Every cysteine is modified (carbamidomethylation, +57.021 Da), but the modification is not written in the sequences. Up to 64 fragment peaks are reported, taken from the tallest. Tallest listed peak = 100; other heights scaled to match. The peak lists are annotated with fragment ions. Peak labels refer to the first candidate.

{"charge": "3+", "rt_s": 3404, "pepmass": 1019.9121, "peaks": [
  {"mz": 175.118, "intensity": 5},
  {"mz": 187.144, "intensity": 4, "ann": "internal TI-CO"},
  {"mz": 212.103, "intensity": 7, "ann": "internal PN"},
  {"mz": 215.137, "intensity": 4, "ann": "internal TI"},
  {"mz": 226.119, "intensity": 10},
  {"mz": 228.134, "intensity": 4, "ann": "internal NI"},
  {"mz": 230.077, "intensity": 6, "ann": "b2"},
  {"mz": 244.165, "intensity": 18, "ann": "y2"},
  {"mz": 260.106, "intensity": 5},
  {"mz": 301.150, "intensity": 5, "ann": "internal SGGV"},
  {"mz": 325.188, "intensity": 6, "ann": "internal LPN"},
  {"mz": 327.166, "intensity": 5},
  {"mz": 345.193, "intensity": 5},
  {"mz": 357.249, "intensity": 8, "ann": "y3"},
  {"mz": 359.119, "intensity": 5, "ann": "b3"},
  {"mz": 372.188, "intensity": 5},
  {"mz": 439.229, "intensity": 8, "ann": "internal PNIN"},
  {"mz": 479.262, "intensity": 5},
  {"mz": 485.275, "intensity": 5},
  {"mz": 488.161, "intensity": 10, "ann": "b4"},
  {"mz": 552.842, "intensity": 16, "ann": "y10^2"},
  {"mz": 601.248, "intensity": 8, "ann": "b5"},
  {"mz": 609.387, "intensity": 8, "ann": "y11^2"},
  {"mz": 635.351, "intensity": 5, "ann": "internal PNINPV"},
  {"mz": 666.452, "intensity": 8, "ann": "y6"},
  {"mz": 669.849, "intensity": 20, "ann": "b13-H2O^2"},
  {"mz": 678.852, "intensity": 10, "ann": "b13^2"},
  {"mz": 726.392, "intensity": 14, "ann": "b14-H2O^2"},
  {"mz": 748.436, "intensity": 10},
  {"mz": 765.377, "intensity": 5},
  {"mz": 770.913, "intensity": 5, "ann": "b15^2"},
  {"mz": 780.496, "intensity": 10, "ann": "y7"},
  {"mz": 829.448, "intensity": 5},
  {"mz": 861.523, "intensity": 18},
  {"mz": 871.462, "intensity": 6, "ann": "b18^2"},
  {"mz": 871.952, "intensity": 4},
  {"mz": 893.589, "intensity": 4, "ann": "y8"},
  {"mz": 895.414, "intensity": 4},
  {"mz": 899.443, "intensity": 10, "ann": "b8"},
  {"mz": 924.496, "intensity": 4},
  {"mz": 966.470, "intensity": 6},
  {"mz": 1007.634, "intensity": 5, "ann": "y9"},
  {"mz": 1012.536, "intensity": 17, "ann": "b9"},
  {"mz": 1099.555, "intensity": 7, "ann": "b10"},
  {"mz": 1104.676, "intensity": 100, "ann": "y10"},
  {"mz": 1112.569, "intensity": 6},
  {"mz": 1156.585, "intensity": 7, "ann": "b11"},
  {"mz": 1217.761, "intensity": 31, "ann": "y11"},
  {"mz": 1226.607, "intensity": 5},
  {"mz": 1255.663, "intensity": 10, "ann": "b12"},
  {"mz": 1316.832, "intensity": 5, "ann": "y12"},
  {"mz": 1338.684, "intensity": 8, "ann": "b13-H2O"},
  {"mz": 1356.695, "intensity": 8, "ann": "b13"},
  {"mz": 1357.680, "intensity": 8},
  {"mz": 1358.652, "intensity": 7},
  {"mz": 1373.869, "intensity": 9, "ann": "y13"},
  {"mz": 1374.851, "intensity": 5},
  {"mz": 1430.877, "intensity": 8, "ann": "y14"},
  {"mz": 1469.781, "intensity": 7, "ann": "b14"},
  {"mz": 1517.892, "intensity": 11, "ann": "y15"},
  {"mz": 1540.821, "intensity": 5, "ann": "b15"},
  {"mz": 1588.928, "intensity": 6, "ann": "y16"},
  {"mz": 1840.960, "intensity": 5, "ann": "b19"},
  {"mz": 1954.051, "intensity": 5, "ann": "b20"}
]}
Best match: NDEELGKLLSGVTIASGGVLPNINPVLLPK (prob. 0.99)
Molecular formula: C137H233N35O43
Error: +0.8 ppm
Cleavages seen: 23 of 29
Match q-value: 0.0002
Neutral mass: 3056.714 Da

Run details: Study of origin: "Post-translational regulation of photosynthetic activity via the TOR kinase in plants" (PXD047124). Source organism: Nicotiana benthamiana. Experimental condition: material: leaf; treatment: AZD-8055 (TOR inhibitor); dose: 10 µM. Proteins were digested with trypsin. Acquisition: HCD on Q Exactive.